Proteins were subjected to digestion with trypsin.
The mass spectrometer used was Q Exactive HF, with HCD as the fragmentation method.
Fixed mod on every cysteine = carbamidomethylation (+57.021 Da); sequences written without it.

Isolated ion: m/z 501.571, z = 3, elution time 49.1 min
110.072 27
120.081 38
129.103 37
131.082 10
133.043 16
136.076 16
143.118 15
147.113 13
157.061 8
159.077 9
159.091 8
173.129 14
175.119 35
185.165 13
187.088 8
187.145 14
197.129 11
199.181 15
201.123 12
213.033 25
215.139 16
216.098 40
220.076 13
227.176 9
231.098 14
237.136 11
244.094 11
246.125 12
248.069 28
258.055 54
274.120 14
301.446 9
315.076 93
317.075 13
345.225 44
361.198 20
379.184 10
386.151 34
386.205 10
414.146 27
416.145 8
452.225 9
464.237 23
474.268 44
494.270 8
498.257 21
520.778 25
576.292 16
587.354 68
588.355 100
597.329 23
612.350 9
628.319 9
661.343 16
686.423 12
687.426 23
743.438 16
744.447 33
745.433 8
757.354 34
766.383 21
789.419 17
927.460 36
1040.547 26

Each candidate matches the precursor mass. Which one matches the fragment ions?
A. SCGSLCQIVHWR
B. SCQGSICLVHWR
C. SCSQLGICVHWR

C - SCSQLGICVHWR.

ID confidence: 0.99
Assignments: y1 (175.119), y2 (361.198), y3 (498.257), y4 (597.329), y5 (757.354), y5++ (379.184), y7 (927.460), y7++ (464.237), y8 (1040.547), y8++ (520.778), y10++ (628.319), b2 (248.069), y9-NH3++ (576.292), a2 (220.076), internal-SQLG (386.205), immonium H (110.072), immonium C(cam) (133.043), immonium W (159.091)